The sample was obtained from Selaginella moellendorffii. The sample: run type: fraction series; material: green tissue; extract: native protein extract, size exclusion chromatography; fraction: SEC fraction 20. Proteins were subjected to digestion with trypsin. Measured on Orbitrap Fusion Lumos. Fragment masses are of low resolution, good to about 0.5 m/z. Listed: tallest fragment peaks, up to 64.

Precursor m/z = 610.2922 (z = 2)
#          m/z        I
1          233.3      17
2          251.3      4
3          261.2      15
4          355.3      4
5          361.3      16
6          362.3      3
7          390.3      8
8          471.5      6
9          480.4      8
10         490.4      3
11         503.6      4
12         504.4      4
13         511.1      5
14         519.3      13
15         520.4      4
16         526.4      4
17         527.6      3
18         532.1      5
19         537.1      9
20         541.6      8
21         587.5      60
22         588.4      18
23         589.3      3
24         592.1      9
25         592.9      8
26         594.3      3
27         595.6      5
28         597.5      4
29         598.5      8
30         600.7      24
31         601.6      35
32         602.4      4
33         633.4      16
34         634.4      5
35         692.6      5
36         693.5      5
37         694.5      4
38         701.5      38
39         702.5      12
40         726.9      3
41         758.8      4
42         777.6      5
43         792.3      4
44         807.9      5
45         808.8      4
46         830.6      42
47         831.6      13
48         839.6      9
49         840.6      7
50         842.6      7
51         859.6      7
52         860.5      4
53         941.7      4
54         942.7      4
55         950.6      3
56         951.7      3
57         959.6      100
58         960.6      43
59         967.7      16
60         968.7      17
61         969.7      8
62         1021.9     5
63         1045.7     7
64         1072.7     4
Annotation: [(233.3, "a2"), (261.2, "b2"), (361.3, "y2"), (390.3, "b3"), (480.4, "y7++"), (490.4, "y3"), (519.3, "b4"), (520.4, "b4 iso1"), (537.1, "y8++"), (587.5, "y4"), (588.4, "y4 iso1"), (601.6, "p-H2O++"), (633.4, "b5"), (634.4, "b5 iso1"), (701.5, "y5"), (702.5, "y5 iso1"), (830.6, "y6"), (831.6, "y6 iso1"), (859.6, "b7"), (860.5, "b7 iso1"), (959.6, "y7"), (960.6, "y7 iso1"), (1045.7, "b8"), (1072.7, "y8")]
Proposed sequence: FLEENPEWR (almost certain, 99%)
Bond coverage: 8 of 8; From protein: alpha,alpha-trehalose-phosphate synthase (UDP-forming) (TPS2, D8T2E5); Neutral mass: 1218.570 Da